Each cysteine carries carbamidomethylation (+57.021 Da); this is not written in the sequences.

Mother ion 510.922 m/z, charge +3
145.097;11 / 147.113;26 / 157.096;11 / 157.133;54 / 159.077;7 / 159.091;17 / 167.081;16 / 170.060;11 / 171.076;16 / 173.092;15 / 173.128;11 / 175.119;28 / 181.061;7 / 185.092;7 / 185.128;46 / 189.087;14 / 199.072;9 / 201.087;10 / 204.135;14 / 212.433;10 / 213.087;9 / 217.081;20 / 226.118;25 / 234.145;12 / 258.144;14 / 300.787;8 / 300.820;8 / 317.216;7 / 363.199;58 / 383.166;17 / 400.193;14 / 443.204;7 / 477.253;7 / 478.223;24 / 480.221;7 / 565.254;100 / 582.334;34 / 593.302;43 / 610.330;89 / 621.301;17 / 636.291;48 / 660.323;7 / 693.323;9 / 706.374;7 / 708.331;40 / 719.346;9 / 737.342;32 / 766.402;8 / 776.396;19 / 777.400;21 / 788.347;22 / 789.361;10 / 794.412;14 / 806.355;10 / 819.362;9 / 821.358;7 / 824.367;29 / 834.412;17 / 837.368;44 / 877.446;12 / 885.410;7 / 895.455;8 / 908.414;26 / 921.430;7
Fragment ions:
* 175.119 = y1
* 363.199 = y3
* 478.223 = y4
* 565.254 = y5
* 636.291 = y6
* 737.342 = y7
* 824.367 = y8
* 921.430 = y9
* 400.193 = b3
* 610.330 = b5
* 794.412 = b7
* 895.455 = b8
* 806.355 = y8-18
* 693.323 = y13-17^2
* 383.166 = b3-17
* 480.221 = b4-17
* 593.302 = b5-17
* 776.396 = b7-18
* 777.400 = b7-17
* 877.446 = b8-18
* 582.334 = a5
* 145.097 = TA-28 internal
* 157.096 = PS-28 internal
* 159.077 = AS internal
* 167.081 = PS-18 internal
* 171.076 = ST-18 internal
* 173.092 = TA internal
* 185.092 = PS internal
* 189.087 = ST internal
Assignment: QDRPLPSTASDSTR
Reliability: 0.99
Other contenders: n/a
Modified residues: none
Chemical formula: C61H103N21O25
Theoretical neutral mass: 1529.7434 Da
Cleavages seen: 9 of 13
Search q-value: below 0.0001
Measured neutral mass: 1529.744 Da
Residues whose order the peaks leave open: Q1-R3, P4-L5, S12-T13

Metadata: Biological source: Rattus norvegicus. Conditions of this sample: strain: Sprague-Dawley; material: liver; treatment: disulfiram; dose: 100 mg/kg body weight; medium: standard diet; time: 12 weeks. Protease used: trypsin. Fragmentation by HCD; spectra measured on Q Exactive.